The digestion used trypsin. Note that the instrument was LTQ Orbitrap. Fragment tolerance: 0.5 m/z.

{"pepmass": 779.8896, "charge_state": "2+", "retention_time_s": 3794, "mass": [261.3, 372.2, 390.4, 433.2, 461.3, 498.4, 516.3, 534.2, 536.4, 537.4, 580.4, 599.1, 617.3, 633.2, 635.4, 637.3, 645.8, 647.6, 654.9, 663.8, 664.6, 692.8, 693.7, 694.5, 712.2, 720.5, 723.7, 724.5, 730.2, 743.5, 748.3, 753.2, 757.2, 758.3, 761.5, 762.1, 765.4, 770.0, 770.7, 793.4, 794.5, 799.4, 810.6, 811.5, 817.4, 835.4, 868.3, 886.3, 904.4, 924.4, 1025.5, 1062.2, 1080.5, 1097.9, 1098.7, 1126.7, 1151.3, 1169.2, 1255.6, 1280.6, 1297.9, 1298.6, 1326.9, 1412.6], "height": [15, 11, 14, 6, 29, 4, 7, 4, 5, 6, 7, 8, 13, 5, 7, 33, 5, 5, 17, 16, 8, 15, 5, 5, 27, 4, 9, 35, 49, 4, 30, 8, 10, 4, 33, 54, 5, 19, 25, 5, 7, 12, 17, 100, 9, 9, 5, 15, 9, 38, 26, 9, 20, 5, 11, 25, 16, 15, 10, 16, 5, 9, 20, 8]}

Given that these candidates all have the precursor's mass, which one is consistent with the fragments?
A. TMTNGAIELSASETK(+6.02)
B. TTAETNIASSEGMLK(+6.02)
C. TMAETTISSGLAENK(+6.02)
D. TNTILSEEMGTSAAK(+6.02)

Candidate C: TMAETTISSGLAENK(+6.02). A count of matched b and y ions gives 2 for A, 1 for B, 15 for C and 0 for D.

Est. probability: 99%
Annotation: b(4) (433.2), b(5)-H2O (516.3), b(5) (534.2), y(5) (580.4), b(6)-H2O (617.3), b(6) (635.4), y(6) (637.3), y(13)-H2O^2+ (654.9), y(13)^2+ (663.8), y(7) (724.5), b(7)-H2O (730.2), b(7) (748.3), precursor-H2O^2+ (770.7), y(8)-H2O (793.4), y(8)-NH3 (794.5), y(8) (811.5), b(8)-H2O (817.4), b(8) (835.4), b(9)-H2O (904.4), y(9) (924.4), y(10) (1025.5), y(11) (1126.7), y(12) (1255.6), y(13) (1326.9)